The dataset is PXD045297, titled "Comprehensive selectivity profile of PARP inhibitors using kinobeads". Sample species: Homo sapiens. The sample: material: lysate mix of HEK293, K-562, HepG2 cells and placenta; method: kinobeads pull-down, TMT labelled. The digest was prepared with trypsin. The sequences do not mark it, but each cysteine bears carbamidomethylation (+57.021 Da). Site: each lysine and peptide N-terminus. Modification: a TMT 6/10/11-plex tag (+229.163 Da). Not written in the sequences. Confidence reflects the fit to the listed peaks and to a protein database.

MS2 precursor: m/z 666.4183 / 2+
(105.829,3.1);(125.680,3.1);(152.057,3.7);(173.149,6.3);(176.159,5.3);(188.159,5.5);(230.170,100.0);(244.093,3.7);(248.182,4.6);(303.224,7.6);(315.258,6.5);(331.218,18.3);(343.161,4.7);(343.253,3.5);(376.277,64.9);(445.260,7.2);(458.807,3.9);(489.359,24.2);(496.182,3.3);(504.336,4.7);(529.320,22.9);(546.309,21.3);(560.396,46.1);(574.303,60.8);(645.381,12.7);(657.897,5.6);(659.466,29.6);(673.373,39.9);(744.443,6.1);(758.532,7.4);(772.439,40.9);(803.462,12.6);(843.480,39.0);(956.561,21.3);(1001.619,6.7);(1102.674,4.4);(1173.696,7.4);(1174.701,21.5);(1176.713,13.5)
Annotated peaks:
230.170 cleaved tag
376.277 y1
574.303 b3
560.396 y3
772.439 b5
673.373 b4
843.480 b6
659.466 y4
489.359 y2
956.561 b7
546.309 a3
331.218 b1
645.381 a4
303.224 a1
758.532 y5
445.260 b2
1001.619 y7
744.443 a5
657.897 precursor-NH3²⁺
343.161 internal NEV
244.093 internal NE
Assignment: TNEVVAIK - high, 99%
Mods: only the fixed ones; Bond coverage: 7 of 7; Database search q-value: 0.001; From protein: Serine/threonine-protein kinase TAO1 (TAOK1, Q7L7X3); Position in protein: 50-57; Species: Homo sapiens; Neutral mass: 1330.822 Da; Stretches of unproven order: none